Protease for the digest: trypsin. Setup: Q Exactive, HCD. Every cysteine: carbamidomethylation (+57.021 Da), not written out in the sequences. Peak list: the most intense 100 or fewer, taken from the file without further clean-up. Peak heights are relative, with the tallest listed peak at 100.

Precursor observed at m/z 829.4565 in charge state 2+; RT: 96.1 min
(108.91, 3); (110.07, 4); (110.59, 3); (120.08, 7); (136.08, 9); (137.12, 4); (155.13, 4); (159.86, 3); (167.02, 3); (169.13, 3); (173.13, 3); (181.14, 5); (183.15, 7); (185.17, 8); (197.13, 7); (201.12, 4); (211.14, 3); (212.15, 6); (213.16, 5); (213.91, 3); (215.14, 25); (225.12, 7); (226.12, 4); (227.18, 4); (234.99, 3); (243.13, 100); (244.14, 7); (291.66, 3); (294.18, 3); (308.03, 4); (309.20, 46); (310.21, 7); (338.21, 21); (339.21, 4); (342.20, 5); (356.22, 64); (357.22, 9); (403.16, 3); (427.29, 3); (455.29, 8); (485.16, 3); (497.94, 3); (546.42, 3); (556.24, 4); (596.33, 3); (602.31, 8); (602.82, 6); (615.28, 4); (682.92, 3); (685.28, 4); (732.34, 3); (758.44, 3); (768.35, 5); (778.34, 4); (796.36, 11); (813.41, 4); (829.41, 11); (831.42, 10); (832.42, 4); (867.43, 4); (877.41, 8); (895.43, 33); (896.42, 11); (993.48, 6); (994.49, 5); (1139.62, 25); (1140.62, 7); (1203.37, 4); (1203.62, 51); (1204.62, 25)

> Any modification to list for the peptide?
Yes. On the peptide: oxidation on M10 and a heavy SILAC label on K15.

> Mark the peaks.
y1 +K(+8.01) 155.13
y2 +G 212.15
y3 +P 309.20
y9 993.48
y11 +PL 1203.62
y11^2 602.31
b2 +EL 243.13
b3 +L 356.22
b4 +V 455.29
y1-18 137.12
y11-64 1139.62
b2-18 225.12
b3-18 338.21
a2 215.14
a4 427.29
internal-VP-28 169.13
internal-PL-28 183.15
internal-LV-28 185.17
internal-VP 197.13
internal-PL 211.14
internal-LV 213.16
internal-LL 227.18
internal-LVP 310.21
immonium Y 136.08
b2 M+1 244.14
b3-18 M+1 339.21
b3 M+1 357.22
y9 M+1 994.49
y11-64 M+1 1140.62
y11 M+1 1204.62

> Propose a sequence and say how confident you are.
ELLVPLTSSM(+15.99)YVPGK(+8.01), very strong, 99%

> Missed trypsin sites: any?
The peptide contains none.

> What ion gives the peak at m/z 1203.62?
The peak at m/z 1203.62 is y11: the last 11 residues (PLTSSMYVPGK), charge 1+.